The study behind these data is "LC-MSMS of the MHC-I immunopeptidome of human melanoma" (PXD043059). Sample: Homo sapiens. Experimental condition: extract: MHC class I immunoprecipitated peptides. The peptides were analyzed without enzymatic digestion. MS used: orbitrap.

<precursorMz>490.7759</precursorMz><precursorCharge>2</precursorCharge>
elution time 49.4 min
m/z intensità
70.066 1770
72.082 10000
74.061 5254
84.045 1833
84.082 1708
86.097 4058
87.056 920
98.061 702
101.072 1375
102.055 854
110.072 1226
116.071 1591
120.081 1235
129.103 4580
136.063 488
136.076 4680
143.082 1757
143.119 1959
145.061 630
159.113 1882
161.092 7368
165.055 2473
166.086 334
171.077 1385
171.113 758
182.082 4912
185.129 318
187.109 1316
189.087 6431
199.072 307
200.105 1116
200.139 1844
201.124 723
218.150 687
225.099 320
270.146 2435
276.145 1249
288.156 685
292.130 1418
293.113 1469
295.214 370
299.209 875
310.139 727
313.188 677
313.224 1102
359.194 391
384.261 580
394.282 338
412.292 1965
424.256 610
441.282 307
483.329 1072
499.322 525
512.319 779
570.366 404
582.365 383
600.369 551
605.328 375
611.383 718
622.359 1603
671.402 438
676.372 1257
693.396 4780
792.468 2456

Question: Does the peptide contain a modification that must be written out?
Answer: None to report.

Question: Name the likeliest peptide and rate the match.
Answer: TSVAKIAQY (firm, 99%)

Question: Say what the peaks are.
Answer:
72.08 V immonium
74.06 a1
84.05 Q-NH3 immonium
84.08 K-NH3 immonium
86.10 L/I immonium
101.07 Q immonium
136.08 Y immonium
143.12 VA-CO internal
159.11 SV-CO internal
161.09 a2
171.08 b2-H2O
171.11 VA internal
182.08 y1
185.13 IA internal
187.11 SV internal
189.09 b2
200.11 AQ internal
200.14 AK internal
270.15 b3-H2O
288.16 b3
292.13 y2-H2O
293.11 y2-NH3
299.21 VAK internal
310.14 y2
313.19 IAQ internal
313.22 AKI internal
359.19 b4
384.26 AKIA internal
412.29 VAKI internal
441.28 KIAQ internal
582.37 b6-H2O
600.37 b6
605.33 y5-NH3
622.36 y5
671.40 b7
676.37 y6-NH3
693.40 y6
792.47 y7

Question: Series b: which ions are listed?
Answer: b2, b3, b4, b6 and b7.

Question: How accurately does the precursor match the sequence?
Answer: The computed m/z is 490.7742; the error is therefore +3.5 ppm.

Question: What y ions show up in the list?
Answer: y1, y2, y5, y6 and y7.

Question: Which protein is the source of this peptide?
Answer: Nucleoporin p54 (NUP54, Q7Z3B4), residues 367 to 375.